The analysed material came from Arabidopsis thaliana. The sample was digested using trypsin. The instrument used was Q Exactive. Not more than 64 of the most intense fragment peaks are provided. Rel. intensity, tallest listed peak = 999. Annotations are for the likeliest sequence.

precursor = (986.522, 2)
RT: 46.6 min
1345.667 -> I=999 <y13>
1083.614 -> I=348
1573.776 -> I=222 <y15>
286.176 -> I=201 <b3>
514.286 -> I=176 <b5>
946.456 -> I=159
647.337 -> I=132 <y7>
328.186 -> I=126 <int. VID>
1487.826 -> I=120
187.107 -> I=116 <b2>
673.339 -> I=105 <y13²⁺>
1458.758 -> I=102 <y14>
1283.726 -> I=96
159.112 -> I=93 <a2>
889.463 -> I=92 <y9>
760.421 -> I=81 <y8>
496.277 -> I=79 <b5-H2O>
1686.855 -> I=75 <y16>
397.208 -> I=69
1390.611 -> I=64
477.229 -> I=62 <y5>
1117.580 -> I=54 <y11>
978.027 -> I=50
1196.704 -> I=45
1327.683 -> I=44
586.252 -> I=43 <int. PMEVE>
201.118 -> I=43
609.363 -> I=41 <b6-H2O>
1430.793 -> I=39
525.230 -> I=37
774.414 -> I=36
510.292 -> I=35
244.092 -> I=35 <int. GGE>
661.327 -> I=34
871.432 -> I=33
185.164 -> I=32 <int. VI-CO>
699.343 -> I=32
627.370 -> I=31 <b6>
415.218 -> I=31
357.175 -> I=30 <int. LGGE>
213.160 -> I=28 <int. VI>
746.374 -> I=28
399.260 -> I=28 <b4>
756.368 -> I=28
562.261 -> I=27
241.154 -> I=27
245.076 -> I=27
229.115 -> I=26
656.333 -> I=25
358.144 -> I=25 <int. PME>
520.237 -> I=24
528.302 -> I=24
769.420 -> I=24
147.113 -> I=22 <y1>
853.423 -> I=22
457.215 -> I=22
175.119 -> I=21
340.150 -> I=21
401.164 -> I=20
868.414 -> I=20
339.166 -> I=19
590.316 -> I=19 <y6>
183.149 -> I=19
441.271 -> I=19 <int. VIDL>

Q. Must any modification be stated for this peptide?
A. No, there is none to report.

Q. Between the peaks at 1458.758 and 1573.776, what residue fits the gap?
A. The two peaks differ by 115.018; this matches aspartate (D), residue mass 115.027.

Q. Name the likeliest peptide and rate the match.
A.
1) SVVIDLPMEVEIGLGGESK 0.99

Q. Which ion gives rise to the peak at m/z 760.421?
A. The ion y8 accounts for m/z 760.421: the last 8 residues (IGLGGESK), charge 1+.

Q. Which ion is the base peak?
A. m/z 1345.667 = y13; the last 13 residues (PMEVEIGLGGESK), charge 1+.

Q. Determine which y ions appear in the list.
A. y1, y5, y6, y7, y8, y9, y11, y13, y14, y15 and y16.